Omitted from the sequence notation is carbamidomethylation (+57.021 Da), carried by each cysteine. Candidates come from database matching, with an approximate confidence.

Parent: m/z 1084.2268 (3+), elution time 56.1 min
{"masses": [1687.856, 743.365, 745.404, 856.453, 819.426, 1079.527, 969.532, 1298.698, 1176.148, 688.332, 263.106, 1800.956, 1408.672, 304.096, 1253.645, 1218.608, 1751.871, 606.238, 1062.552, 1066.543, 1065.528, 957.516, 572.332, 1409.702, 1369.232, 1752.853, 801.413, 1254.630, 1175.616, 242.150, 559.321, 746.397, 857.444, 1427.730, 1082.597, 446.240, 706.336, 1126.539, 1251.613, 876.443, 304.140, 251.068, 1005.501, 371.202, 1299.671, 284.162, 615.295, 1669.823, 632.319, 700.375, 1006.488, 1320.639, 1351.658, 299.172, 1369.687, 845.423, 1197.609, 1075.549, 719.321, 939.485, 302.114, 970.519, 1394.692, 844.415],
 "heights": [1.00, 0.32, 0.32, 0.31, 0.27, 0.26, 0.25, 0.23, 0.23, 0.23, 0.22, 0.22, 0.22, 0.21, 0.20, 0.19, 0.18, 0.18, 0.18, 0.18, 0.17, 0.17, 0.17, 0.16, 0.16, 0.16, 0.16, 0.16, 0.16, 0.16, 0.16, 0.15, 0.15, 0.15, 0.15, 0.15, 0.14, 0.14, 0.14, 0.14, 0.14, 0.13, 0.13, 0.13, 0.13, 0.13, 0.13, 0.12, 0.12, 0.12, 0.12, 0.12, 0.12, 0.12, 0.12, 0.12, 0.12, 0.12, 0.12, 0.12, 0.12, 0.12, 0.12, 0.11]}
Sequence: FGLQLWPGYSTSILPYETDILLSADVSHK
Confidence: 0.90
Mods: none; Precursor mass error: -0.4 ppm; Intensity explained: 42%; Bonds covered: 13 of 28; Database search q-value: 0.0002; Order not fixed by the main ion series: F1-Q4, P7-Y9, S10-S12, P15-Y16, T18-I20, S23-V26, S27-K29
Explained peaks: int. GLQ at 299.172; y3 at 371.202; b4 at 446.240; b5 at 559.321; int. PYETD at 606.238; int. PYETDI at 719.321; y7 at 743.365; b6 at 745.404; y15(2+) at 844.415; y8 at 856.453; y17(2+) at 957.516; y9 at 969.532; b9 at 1062.552; y23(2+) at 1253.645; y12 at 1298.698; b12-NH3 at 1320.639; y25-NH3(2+) at 1394.692; y13-H2O at 1409.702; y13 at 1427.730; y15-H2O at 1669.823; y15 at 1687.856; y16 at 1800.956

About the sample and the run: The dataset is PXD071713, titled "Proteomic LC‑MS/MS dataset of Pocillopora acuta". The sample under study is from Pocillopora acuta. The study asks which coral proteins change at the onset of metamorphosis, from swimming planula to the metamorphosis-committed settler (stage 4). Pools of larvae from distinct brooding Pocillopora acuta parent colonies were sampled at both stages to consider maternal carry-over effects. Sample conditions: material: whole larvae (pool of 10); time: stage 4 settler. Enzyme used for proteolysis: trypsin. Measured on Q Exactive HF (HCD).